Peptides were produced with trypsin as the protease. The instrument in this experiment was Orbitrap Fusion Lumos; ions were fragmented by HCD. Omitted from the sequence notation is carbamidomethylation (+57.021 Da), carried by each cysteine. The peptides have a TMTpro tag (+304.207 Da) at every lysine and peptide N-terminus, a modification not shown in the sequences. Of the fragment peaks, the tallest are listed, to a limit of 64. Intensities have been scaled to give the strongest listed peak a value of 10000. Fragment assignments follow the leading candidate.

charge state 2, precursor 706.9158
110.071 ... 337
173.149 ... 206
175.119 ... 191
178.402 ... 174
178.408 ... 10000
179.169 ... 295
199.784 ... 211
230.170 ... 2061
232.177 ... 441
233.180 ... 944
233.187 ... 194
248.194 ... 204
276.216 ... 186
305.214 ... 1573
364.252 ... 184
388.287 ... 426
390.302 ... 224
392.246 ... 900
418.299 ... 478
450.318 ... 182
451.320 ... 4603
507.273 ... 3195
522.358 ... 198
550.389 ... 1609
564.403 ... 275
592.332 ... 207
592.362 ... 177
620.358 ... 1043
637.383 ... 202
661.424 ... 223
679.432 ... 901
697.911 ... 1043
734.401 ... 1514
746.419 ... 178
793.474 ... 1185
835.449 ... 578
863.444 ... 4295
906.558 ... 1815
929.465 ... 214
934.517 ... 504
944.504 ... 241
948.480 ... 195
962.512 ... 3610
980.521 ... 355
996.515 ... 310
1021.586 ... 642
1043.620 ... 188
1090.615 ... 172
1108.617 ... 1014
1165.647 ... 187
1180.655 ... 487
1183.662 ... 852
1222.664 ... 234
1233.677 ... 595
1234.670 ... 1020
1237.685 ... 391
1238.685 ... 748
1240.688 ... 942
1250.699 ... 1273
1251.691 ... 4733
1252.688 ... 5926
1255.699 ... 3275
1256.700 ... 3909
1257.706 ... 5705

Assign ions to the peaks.
m/z 305.21: whole tag
m/z 364.25: a1
m/z 392.25: b1
m/z 451.32: y1
m/z 507.27: b2
m/z 550.39: y2
m/z 592.36: a3
m/z 620.36: b3
m/z 661.42: y3-H2O
m/z 679.43: y3
m/z 697.91: prec-H2O²⁺
m/z 734.40: b4
m/z 793.47: y4
m/z 835.45: a5
m/z 863.44: b5
m/z 906.56: y5
m/z 934.52: a6
m/z 944.50: b6-H2O
m/z 962.51: b6
m/z 1021.59: y6

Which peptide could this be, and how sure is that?
SDLNEVK
Probability correct: 99%

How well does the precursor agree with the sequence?
The calculated m/z is 706.9157, so the error is +0.2 ppm.

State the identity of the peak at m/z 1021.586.
m/z 1021.586 corresponds to y6, i.e. the last 6 residues (DLNEVK), charge 1+.

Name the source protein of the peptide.
NGFI-A-binding protein 1 (NAB1, Q13506), residues 213 to 219.